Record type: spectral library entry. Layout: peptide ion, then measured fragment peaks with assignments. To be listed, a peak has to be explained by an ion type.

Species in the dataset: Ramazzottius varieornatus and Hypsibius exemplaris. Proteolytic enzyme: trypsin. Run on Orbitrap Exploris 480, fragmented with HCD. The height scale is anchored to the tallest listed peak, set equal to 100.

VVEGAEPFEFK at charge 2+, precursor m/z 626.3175
- mz 130.086 intens 2 [y1-NH3]
- mz 147.113 intens 5 [y1]
- mz 171.149 intens 100 [a2]
- mz 199.144 intens 40 [b2]
- mz 201.087 intens 5 [int AE]
- mz 201.124 intens 6 [int VE-CO]
- mz 217.135 intens 3 [int PF-CO]
- mz 229.118 intens 5 [int VE]
- mz 245.129 intens 3 [int PF]
- mz 258.108 intens 4 [int EGA]
- mz 294.181 intens 10 [y2]
- mz 328.187 intens 2 [b3]
- mz 334.176 intens 3 [y5 2+]
- mz 357.177 intens 3 [int VEGA]
- mz 374.171 intens 16 [int EPF]
- mz 387.149 intens 3 [int EGAE]
- mz 405.211 intens 4 [y3-H2O]
- mz 423.225 intens 4 [y3]
- mz 521.241 intens 4 [int PFEF]
- mz 570.290 intens 3 [y4]
- mz 649.333 intens 2 [y5-H2O]
- mz 667.345 intens 56 [y5]
- mz 778.372 intens 9 [y6-H2O]
- mz 796.388 intens 9 [y6]
- mz 867.419 intens 7 [y7]
- mz 924.445 intens 38 [y8]
- mz 1035.482 intens 16 [y9-H2O]
- mz 1053.488 intens 61 [y9]
- mz 1152.555 intens 6 [y10]
Probability correct: 99%

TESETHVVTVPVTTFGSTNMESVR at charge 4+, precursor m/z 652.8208
- mz 197.128 intens 19 [int VP]
- mz 203.103 intens 50 [a2]
- mz 231.097 intens 36 [b2]
- mz 280.167 intens 44 [int TVP-H2O]
- mz 298.176 intens 20 [int TVP]
- mz 361.218 intens 24 [y3]
- mz 483.729 intens 18 [b9-H2O 2+]
- mz 490.261 intens 23 [y4]
- mz 533.265 intens 21 [b10-H2O 2+]
- mz 542.265 intens 12 [b10 2+]
- mz 581.787 intens 14 [b11-H2O 2+]
- mz 621.302 intens 25 [y5]
- mz 735.350 intens 42 [y6]
- mz 784.347 intens 23 [b7]
- mz 836.404 intens 33 [y7]
- mz 883.417 intens 19 [b8]
- mz 923.427 intens 35 [y8]
- mz 963.438 intens 16 [y9-NH3]
- mz 966.459 intens 29 [b9-H2O]
- mz 980.450 intens 100 [y9]
- mz 984.479 intens 29 [b9]
- mz 1065.523 intens 60 [b10-H2O]
- mz 1083.530 intens 55 [b10]
- mz 1127.516 intens 30 [y10]
- mz 1208.585 intens 38 [b23-H2O 2+]
- mz 1228.549 intens 14 [y11]
Probability correct: 99%

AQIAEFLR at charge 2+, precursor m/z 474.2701
- mz 120.081 intens 11 [imm. F]
- mz 175.119 intens 13 [y1]
- mz 183.077 intens 32 [b2-NH3]
- mz 200.103 intens 83 [b2]
- mz 313.186 intens 8 [b3]
- mz 429.750 intens 5 [y7-H2O 2+]
- mz 435.271 intens 13 [y3]
- mz 564.317 intens 12 [y4]
- mz 635.352 intens 68 [y5]
- mz 748.436 intens 100 [y6]
- mz 859.467 intens 16 [y7-NH3]
Probability correct: 99%

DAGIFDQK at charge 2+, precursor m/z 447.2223
- mz 101.071 intens 7 [imm. Q]
- mz 120.081 intens 10 [imm. F]
- mz 129.066 intens 4 [int AG]
- mz 129.103 intens 11 [y1-H2O]
- mz 130.087 intens 4 [y1-NH3]
- mz 143.118 intens 21 [int GI-CO]
- mz 147.113 intens 6 [y1]
- mz 159.077 intens 100 [a2]
- mz 171.113 intens 4 [int GI]
- mz 187.072 intens 44 [b2]
- mz 244.093 intens 33 [b3]
- mz 257.161 intens 9 [y2-H2O]
- mz 258.145 intens 22 [y2-NH3]
- mz 263.104 intens 4 [int FD]
- mz 275.172 intens 24 [y2]
- mz 390.199 intens 15 [y3]
- mz 391.159 intens 6 [int FDQ]
- mz 537.268 intens 46 [y4]
- mz 650.346 intens 7 [y5]
- mz 690.352 intens 6 [y6-NH3]
- mz 707.374 intens 47 [y6]
Probability correct: 99%

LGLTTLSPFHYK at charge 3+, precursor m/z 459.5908
- mz 143.119 intens 59 [a2]
- mz 171.113 intens 37 [b2]
- mz 203.102 intens 28 [int TT]
- mz 310.176 intens 25 [y2]
- mz 346.183 intens 33 [y5 2+]
- mz 447.234 intens 34 [y3]
- mz 691.358 intens 100 [y5]
- mz 778.388 intens 82 [y6]
- mz 891.476 intens 46 [y7]
Probability correct: 99%

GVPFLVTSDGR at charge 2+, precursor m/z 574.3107
- mz 120.081 intens 14 [imm. F]
- mz 129.102 intens 40 [a2]
- mz 217.134 intens 70 [int PF-CO]
- mz 232.141 intens 30 [y2]
- mz 245.129 intens 68 [int PF]
- mz 358.213 intens 41 [int PFL]
- mz 434.201 intens 20 [y4]
- mz 496.264 intens 50 [y9 2+]
- mz 535.248 intens 60 [y5]
- mz 634.315 intens 87 [y6]
- mz 747.400 intens 100 [y7]
- mz 894.474 intens 47 [y8]
- mz 991.533 intens 31 [y9]
Probability correct: 99%